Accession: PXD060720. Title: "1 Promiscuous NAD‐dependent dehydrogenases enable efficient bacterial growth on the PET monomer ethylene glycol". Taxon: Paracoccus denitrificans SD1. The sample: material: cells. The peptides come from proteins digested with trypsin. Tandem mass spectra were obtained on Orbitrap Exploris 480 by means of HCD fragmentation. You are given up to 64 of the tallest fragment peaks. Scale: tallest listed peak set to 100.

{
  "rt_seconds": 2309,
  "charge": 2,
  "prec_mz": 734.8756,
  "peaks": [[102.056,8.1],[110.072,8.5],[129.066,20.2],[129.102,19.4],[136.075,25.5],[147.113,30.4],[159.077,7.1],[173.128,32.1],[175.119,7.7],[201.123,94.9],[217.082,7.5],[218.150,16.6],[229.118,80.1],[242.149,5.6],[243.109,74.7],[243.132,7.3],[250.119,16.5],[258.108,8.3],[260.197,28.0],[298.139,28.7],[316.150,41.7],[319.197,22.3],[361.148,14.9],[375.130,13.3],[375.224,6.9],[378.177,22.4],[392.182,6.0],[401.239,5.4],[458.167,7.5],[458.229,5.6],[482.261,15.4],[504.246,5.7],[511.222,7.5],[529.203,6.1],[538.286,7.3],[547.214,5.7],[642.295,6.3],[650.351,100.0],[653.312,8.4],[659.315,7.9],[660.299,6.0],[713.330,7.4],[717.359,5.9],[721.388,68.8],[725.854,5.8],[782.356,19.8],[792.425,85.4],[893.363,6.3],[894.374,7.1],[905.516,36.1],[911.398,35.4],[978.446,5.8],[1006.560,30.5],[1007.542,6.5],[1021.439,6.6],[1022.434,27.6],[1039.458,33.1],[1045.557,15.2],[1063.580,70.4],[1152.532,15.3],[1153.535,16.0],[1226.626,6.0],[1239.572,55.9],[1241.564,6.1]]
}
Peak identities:
mz,ion
147.113,y1+ +K
218.150,y2+ +A
319.197,y3+ +T
482.261,y4+ +Y
650.351,y6+ +PA
721.388,y7+ +A
792.425,y8+ +A
905.516,y9+ +L
1006.560,y10+ +T
1063.580,y11+ +G
129.066,b2+ +AG
243.109,b3+ +N
129.102,y1-H2O+
201.123,y2-NH3+
547.214,b6-NH3+
659.315,b7-H2O+
660.299,b7-NH3+
159.077,int GT
504.246,int PAYTA
136.075,imm(Y)
Candidate: AGNYGTLAAPAYTAK (0.99)
Modifications: none
Elemental formula: C66H101N17O21
Intensity explained: 52%
Bond coverage: 12 of 14
Order taken from the database: A1-G2, P10-A11
Probable co-eluting peptide: VESLQEEDYDLK/2 at m/z 734.34, with b2+ 229.118, y2+ 260.197, b3+ 316.150, y3+ 375.224, y4+ 538.286, y5+ 653.312, y6+ 782.356, y7+ 911.398, y8+ 1039.458, y10+ 1239.572